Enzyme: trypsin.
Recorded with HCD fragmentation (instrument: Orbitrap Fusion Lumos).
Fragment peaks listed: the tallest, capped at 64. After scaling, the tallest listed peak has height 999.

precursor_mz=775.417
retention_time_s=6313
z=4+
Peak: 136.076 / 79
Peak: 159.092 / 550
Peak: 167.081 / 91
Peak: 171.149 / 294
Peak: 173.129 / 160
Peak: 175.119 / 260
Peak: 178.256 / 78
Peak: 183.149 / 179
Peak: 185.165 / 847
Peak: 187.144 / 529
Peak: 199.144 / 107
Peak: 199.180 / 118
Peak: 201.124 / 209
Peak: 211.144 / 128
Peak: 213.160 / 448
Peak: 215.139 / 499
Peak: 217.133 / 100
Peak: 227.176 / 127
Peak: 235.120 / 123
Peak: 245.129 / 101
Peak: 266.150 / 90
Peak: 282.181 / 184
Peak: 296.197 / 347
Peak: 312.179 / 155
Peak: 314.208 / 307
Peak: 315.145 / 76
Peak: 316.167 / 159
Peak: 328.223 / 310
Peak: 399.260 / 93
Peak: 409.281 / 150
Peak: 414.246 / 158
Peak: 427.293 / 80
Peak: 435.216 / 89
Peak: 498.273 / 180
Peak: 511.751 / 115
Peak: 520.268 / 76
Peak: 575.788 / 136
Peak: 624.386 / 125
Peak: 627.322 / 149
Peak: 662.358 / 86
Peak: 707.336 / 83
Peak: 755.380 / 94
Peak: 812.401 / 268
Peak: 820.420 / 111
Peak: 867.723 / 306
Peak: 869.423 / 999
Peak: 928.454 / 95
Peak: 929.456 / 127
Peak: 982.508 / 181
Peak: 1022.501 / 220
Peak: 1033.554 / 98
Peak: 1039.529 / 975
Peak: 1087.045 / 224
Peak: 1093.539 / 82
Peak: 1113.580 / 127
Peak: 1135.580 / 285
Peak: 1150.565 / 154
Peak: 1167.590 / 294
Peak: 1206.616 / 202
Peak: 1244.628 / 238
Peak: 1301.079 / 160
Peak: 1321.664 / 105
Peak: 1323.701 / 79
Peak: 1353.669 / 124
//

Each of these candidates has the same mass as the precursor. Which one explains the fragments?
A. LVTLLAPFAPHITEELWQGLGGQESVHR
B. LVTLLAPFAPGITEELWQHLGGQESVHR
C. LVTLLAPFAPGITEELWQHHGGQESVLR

A = LVTLLAPFAPHITEELWQGLGGQESVHR. Tally of matched b and y ions: 17 for A, 14 for B and 7 for C.

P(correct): 99%
Ion assignments: y8 (869.423); y10 (1039.529); a2 (185.165); W immonium (159.092); internal TL-28 (187.144); internal TL (215.139); b2 (213.160); b3-18 (296.197); internal TLL (328.223); b3 (314.208); y11 (1167.590); y7 (812.401); y1 (175.119); y22^2+ (1244.628); y19^2+ (1087.045); y10-17 (1022.501); internal VT (201.124); internal LAP (282.181); y9 (982.508); internal VT-28 (173.129); internal APF (316.167); y2 (312.179); y11-17 (1150.565); b4-18 (409.281); y5 (627.322); y11-17^2+ (575.788); internal LL (227.176); y12 (1353.669); internal PH (235.120); internal LL-28 (199.180); y10-17^2+ (511.751); internal PF (245.129); internal PF-28 (217.133); prec^3+ (1033.554); y6 (755.380); internal TLLA (399.260); y8^2+ (435.216); internal PHITEE (707.336); b4 (427.293); y10^2+ (520.268); internal WQ (315.145)